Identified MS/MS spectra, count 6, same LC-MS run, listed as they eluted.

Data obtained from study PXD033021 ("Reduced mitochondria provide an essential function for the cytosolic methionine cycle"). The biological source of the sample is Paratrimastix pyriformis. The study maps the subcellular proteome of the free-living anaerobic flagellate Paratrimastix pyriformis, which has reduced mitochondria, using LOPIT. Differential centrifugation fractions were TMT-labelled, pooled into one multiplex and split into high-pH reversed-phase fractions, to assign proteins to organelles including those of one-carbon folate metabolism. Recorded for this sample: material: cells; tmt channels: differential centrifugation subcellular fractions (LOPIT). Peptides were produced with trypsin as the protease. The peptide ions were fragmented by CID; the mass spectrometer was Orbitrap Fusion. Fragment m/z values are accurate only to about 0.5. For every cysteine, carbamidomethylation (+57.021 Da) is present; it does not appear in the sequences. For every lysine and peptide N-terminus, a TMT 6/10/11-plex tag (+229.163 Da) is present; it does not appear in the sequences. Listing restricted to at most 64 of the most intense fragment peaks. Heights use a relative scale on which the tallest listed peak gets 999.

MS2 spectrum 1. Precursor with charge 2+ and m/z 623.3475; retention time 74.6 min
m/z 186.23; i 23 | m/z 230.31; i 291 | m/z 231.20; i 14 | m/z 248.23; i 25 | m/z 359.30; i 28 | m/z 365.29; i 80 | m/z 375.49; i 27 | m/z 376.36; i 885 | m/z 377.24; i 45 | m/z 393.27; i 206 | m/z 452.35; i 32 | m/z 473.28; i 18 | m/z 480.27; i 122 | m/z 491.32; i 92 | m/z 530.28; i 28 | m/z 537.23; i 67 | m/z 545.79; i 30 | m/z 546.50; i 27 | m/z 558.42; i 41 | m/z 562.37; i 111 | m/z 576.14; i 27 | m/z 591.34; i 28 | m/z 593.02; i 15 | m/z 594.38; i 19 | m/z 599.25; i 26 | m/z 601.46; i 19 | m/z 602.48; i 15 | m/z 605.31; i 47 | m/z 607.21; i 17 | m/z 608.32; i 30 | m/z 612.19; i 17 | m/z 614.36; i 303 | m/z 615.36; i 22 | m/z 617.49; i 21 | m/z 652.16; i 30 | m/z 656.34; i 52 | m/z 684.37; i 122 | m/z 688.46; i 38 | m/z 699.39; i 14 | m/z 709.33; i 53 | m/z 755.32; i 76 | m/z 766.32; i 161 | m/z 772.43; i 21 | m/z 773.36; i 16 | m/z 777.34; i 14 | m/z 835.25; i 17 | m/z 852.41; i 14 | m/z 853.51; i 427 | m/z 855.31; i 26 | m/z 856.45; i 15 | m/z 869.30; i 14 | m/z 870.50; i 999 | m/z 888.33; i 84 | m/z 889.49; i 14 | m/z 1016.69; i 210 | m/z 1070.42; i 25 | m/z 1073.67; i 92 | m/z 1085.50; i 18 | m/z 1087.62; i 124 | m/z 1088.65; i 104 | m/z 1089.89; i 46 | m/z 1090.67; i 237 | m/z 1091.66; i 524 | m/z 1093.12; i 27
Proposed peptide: YSGFAN[Deamidated]K 99%
PTMs: deamidation on N6
Precursor error: -0.2 ppm
Intensity explained: 60%
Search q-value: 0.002
Protein: Ribosomal protein L28 (PAPYR_7201, A0ABQ8UG46)
Position in protein: 40-46
Neutral mass: 1244.680 Da
Fragment annotation: {"y1-17": 359.30, "a1": 365.29, "y1": 376.36, "y1+i": 377.24, "b1": 393.27, "a2": 452.35, "b2": 480.27, "y2": 491.32, "b3": 537.23, "y3": 562.37, "precursor-18^2": 614.36, "a4": 656.34, "b4": 684.37, "y4": 709.33, "b5": 755.32, "y5": 766.32, "y6": 853.51, "b6": 870.50}

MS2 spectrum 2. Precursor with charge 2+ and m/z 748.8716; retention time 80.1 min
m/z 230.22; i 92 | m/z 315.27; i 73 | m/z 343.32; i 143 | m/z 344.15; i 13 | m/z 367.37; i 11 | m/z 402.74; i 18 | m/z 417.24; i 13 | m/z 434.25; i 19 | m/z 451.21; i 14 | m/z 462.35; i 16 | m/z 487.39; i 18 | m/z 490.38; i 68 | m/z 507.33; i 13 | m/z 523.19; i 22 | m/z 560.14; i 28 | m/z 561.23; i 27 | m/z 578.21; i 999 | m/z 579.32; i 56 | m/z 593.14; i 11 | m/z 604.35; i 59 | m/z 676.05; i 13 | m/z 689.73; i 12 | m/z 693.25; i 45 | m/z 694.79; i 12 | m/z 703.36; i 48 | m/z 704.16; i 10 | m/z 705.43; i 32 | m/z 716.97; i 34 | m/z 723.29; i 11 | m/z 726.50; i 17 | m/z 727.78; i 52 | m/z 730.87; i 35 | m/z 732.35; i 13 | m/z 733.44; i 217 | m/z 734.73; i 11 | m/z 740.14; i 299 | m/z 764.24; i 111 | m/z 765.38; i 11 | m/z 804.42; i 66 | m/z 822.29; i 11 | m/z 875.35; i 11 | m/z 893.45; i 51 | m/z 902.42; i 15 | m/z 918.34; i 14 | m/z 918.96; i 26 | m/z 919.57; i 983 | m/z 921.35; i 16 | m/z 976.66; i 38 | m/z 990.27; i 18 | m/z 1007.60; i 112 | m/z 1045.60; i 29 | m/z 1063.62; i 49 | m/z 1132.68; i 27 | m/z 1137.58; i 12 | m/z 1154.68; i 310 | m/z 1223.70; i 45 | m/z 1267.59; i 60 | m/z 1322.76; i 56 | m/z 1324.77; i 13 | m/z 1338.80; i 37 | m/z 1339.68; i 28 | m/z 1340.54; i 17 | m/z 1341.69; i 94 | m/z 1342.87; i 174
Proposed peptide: IFNEADGSCVR 99%
PTMs: only the fixed ones
Precursor error: -0.4 ppm
Intensity explained: 77%
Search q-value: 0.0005
Protein: 60S ribosomal protein L4-B (PAPYR_3199, A0ABQ8UQ40)
Position in protein: 596-606
Neutral mass: 1495.729 Da
Fragment annotation: {"a1": 315.27, "b1": 343.32, "b2": 490.38, "y5": 578.21, "y5+i": 579.32, "b3": 604.35, "y6": 693.25, "a4": 705.43, "b4": 733.44, "precursor-18^2": 740.14, "y7": 764.24, "y7+i": 765.38, "b5": 804.42, "y8": 893.45, "b6": 919.57, "b7": 976.66, "y9": 1007.60, "b8-18": 1045.60, "b8": 1063.62, "y10": 1154.68, "b9": 1223.70, "b10": 1322.76}

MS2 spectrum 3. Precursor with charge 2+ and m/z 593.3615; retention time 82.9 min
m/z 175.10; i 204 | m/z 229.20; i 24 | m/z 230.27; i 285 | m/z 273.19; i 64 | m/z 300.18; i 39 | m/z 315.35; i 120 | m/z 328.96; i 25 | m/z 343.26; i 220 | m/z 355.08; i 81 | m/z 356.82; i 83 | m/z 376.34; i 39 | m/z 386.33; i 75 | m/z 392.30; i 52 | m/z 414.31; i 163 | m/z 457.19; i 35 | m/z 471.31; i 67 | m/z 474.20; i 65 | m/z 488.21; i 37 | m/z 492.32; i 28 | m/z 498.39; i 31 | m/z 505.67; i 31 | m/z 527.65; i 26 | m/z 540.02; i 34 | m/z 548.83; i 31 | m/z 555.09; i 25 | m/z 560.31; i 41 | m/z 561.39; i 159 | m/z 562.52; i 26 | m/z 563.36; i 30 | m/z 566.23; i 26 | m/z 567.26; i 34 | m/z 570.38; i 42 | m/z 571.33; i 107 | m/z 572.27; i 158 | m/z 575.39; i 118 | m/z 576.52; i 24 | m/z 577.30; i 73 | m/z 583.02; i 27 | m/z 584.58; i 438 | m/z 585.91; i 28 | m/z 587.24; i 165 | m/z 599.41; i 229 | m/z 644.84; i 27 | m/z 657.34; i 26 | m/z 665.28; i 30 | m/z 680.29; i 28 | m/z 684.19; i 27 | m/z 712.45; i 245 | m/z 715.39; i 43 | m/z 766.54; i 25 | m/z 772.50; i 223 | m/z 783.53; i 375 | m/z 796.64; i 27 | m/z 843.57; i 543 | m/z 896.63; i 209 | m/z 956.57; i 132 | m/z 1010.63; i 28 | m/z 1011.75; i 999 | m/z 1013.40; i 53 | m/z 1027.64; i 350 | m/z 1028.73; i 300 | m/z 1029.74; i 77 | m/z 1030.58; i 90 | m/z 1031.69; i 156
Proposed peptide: LAGQIAIDR 99%
PTMs: only the fixed ones
Precursor error: +0.4 ppm
Intensity explained: 59%
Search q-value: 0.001
Protein: Kinesin-like protein (PAPYR_8701, A0ABQ8UFJ9)
Position in protein: 853-861
Neutral mass: 1184.708 Da
Fragment annotation: {"y1": 175.10, "y2-17": 273.19, "a1": 315.35, "b1": 343.26, "b2": 414.31, "y4-17": 457.19, "b3": 471.31, "y4": 474.20, "y5-17": 570.38, "precursor-18^2": 584.58, "y5": 587.24, "b4": 599.41, "b5": 712.45, "y6": 715.39, "b6-17": 766.54, "y7": 772.50, "b6": 783.53, "y8": 843.57, "b7": 896.63, "b8": 1011.75}

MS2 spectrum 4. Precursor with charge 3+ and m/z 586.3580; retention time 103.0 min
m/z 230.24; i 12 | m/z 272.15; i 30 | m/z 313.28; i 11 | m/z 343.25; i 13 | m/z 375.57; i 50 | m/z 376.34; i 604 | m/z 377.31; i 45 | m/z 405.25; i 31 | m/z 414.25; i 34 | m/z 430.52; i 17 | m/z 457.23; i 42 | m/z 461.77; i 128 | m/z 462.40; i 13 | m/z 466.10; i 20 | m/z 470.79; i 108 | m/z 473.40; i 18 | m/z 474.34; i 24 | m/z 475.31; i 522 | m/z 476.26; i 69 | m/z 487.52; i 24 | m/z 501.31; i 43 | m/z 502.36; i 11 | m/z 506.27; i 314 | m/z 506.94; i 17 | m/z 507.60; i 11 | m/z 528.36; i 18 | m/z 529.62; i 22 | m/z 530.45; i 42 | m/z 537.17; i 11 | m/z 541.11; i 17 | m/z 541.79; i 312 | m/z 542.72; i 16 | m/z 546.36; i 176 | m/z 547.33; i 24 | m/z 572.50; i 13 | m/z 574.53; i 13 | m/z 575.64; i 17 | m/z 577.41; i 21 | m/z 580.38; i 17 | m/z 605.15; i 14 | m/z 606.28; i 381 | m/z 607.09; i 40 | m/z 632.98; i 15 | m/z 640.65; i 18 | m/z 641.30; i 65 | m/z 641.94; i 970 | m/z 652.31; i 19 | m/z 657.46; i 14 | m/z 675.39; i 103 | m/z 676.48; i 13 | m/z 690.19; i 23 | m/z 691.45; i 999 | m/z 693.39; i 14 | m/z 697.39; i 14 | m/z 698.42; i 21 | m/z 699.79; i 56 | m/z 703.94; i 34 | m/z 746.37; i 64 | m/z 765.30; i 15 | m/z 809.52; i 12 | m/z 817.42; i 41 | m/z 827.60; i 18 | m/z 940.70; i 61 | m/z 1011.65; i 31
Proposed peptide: SIAPQTIAAEAVK 99%
PTMs: only the fixed ones
Precursor error: +1.2 ppm
Intensity explained: 84%
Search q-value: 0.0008
Protein: ornithine decarboxylase (PAPYR_3716, A0ABQ8UPN6)
Position in protein: 7-19
Neutral mass: 1756.052 Da
Fragment annotation: {"y1": 376.34, "y1+i": 377.31, "b6-18^2": 405.25, "b6^2": 414.25, "b7-18^2": 461.77, "b7^2": 470.79, "y2": 475.31, "y2+i": 476.26, "b3": 501.31, "b3+i": 502.36, "b8^2": 506.27, "b9^2": 541.79, "y3": 546.36, "y3+i": 547.33, "b10^2": 606.28, "b11^2": 641.94, "y4": 675.39, "y4+i": 676.48, "b12^2": 691.45, "a5": 698.42, "y5": 746.37, "y6": 817.42, "b8": 1011.65}

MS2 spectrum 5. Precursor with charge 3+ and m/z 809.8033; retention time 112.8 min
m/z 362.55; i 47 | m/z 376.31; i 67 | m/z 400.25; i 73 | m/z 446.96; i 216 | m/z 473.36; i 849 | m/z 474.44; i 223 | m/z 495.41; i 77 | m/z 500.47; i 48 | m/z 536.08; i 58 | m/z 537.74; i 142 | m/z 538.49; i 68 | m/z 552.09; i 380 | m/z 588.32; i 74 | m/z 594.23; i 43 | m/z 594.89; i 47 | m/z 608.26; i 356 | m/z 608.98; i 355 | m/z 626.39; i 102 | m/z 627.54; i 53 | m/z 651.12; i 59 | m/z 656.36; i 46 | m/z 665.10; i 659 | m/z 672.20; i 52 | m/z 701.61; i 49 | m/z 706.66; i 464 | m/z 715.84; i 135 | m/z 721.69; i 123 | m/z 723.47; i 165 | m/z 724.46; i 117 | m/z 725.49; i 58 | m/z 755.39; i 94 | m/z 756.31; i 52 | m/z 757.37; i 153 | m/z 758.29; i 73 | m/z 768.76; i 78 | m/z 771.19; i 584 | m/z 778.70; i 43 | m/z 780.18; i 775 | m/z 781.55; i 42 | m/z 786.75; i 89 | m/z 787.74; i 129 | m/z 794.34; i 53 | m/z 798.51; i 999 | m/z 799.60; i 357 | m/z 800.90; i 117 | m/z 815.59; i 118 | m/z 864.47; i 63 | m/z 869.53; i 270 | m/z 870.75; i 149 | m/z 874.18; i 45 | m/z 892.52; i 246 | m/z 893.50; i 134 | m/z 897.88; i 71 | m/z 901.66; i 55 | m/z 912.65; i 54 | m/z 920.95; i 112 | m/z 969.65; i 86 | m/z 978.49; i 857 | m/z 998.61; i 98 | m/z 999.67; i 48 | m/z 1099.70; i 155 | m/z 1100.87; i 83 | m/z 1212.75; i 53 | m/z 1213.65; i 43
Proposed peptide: VAPEEHPILLTEAPLN[Deamidated]PK 98%
PTMs: deamidation on N16
Precursor error: +2.2 ppm
Intensity explained: 77%
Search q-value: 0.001
Protein: Actin 2 (PAPYR_5869, A0ABQ8UGT6)
Position in protein: 183-200
Neutral mass: 2426.388 Da
Fragment annotation: {"y1": 376.31, "b2": 400.25, "b6^2": 446.96, "y2": 473.36, "y2+i": 474.44, "b7^2": 495.41, "b8^2": 552.09, "y3": 588.32, "b9^2": 608.26, "b4": 626.39, "b4+i": 627.54, "b10^2": 665.10, "y4": 701.61, "b11-18^2": 706.66, "b11^2": 715.84, "b5": 755.39, "b5+i": 756.31, "b12-18^2": 771.19, "b12^2": 780.18, "y5-17": 781.55, "y5": 798.51, "y5+i": 799.60, "b13^2": 815.59, "y6": 869.53, "b6": 892.52, "b6+i": 893.50, "y14^2": 901.66, "b15^2": 920.95, "b16^2": 978.49, "y7": 998.61, "y7+i": 999.67, "y8": 1099.70, "y8+i": 1100.87, "y9": 1212.75, "y9+i": 1213.65}

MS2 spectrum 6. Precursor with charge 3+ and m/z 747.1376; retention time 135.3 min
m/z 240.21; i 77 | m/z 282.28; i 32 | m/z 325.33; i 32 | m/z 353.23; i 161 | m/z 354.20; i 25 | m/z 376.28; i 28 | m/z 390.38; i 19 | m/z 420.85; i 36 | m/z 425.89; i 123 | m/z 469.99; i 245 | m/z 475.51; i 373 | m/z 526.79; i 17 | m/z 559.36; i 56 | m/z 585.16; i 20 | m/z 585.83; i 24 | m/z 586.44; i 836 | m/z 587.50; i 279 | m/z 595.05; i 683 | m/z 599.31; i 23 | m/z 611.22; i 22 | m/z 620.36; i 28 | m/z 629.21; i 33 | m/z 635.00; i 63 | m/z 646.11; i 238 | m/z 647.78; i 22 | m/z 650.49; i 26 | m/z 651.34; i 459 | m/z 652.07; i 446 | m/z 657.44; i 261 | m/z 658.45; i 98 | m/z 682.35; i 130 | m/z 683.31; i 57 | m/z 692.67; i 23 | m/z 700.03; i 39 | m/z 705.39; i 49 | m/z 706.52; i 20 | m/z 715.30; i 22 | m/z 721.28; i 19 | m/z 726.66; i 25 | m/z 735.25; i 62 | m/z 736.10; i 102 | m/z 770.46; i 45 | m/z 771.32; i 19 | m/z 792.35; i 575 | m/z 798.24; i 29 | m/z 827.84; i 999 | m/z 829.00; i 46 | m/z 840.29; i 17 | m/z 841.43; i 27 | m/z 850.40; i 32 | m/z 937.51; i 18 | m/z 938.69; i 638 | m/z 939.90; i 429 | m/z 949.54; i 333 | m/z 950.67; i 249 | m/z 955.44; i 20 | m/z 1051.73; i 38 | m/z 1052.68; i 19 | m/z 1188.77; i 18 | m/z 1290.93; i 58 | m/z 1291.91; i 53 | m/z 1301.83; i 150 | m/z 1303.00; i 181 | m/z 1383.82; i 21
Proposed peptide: AAPAAAPAVPAALPALAPIK 99%
PTMs: only the fixed ones
Precursor error: +1.8 ppm
Intensity explained: 76%
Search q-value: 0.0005
Protein: Lupus La protein (PAPYR_6910, A0ABQ8UE43)
Position in protein: 6-25
Neutral mass: 2238.391 Da
Fragment annotation: {"y1": 376.28, "b8^2": 425.89, "y7^2": 469.99, "b9^2": 475.51, "b11^2": 559.36, "b12-18^2": 585.83, "y3": 586.44, "y3+i": 587.50, "b12^2": 595.05, "y11^2": 646.11, "b13^2": 651.34, "y4": 657.44, "y4+i": 658.45, "b6": 682.35, "b6+i": 683.31, "b14^2": 700.03, "b16^2": 792.35, "b17^2": 827.84, "y7": 938.69, "b9": 949.54, "b9+i": 950.67, "y8": 1051.73, "y8+i": 1052.68, "b12": 1188.77, "y11": 1290.93, "y11+i": 1291.91, "b13": 1301.83}